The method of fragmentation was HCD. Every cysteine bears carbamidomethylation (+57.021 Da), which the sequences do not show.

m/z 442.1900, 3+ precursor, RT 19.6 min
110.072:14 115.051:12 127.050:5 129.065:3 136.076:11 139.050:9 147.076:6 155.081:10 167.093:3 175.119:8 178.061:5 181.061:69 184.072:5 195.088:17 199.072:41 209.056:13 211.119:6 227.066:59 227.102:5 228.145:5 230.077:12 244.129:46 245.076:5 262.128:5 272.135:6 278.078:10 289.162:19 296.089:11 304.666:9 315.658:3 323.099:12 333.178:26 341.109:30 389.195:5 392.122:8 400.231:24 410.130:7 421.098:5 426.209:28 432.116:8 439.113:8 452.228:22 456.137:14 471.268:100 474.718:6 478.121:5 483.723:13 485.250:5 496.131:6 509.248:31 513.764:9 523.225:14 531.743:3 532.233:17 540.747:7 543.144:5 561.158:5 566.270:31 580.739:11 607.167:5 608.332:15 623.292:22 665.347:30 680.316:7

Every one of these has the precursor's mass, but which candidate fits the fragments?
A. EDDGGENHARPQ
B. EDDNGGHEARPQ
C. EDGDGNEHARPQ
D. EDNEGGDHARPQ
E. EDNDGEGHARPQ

E, i.e. EDNDGEGHARPQ. Number of matched b and y ions: 9 for A, 7 for B, 9 for C, 9 for D and 12 for E.

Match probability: 99%
Ions assigned:
  471.268 y4
  227.066 b2-18
  244.129 y2
  665.347 y6
  341.109 b3-18
  426.209 y8^2+
  333.178 y6^2+
  400.231 y3
  195.088 int GH
  532.233 y10-17^2+
  608.332 y5
  456.137 b4-18
  110.072 immonium H
  483.723 y9^2+
  230.077 int DN
  580.739 b11-18^2+
  304.666 y5^2+
  540.747 y10^2+
  147.076 y1
  474.718 y9-18^2+
  228.145 int AR
  245.076 b2
  227.102 y2-17
  167.093 int GH-28
  129.065 y1-18
  531.743 y10-18^2+